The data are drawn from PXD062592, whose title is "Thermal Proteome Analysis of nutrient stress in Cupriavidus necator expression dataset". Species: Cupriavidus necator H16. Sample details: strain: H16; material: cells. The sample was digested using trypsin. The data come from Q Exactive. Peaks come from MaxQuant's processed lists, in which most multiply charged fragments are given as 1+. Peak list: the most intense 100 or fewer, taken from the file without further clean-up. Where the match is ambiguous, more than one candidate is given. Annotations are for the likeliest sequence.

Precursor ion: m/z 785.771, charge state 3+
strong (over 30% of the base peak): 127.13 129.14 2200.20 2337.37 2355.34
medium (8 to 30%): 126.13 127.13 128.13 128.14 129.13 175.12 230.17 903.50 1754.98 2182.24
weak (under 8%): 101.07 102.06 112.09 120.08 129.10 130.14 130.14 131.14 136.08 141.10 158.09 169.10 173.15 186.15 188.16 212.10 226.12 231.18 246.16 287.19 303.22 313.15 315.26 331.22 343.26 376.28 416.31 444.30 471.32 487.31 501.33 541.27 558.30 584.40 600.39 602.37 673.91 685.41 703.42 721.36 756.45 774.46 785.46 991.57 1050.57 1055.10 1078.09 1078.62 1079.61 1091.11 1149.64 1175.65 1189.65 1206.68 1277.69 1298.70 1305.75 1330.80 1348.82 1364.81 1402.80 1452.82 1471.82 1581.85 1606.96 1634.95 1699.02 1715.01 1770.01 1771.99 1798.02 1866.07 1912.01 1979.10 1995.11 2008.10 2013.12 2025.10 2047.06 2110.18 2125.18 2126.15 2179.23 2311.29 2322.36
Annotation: [(175.12, "y1"), (246.16, "y2"), (558.30, "y5"), (721.36, "y6"), (1078.62, "y7"), (1206.68, "y8"), (1305.75, "y9"), (1452.82, "y10"), (1581.85, "y11"), (1912.01, "y15"), (2025.10, "y16"), (331.22, "b1"), (444.30, "b2"), (501.33, "b3"), (602.37, "b4"), (703.42, "b5"), (774.46, "b6"), (903.50, "b7"), (1050.57, "b8"), (1149.64, "b9"), (1277.69, "b10"), (1634.95, "b11"), (1798.02, "b12"), (2110.18, "b15"), (1091.11, "b16(2+)"), (158.09, "y1-17"), (541.27, "y5-17"), (1189.65, "y8-17"), (685.41, "b5-18"), (756.45, "b6-18"), (303.22, "a1"), (416.31, "a2"), (1606.96, "a11"), (1770.01, "a12"), (313.15, "int. PNT"), (101.07, "immonium Q"), (102.06, "immonium E"), (112.09, "immonium R-17"), (120.08, "immonium F"), (136.08, "immonium Y"), (230.17, "tag ion"), (126.13, "reporter"), (127.13, "reporter"), (127.13, "reporter"), (128.13, "reporter"), (128.14, "reporter"), (129.13, "reporter"), (129.14, "reporter"), (130.14, "reporter"), (130.14, "reporter"), (131.14, "reporter"), (231.18, "tag ion iso1")]
Best match: (tmt)-TLGTTAEFVQK(tmt)YPNTAR [99%]
Modifications: a TMT 6/10/11-plex tag on the N-terminus and a TMT 6/10/11-plex tag on K11
Molecular formula: C100[13C]8H173N25[15N]2O31
Calculated mass: 2354.3000 Da
Share of listed intensity explained: 54%
Cleavages seen: 14 of 16
From protein: ABC-type transporter, periplasmic component: NitT family (H16_A0359, Q0KER1)
Location: 267-283
Protein's organism: Cupriavidus necator
Observed mass: 2354.291 Da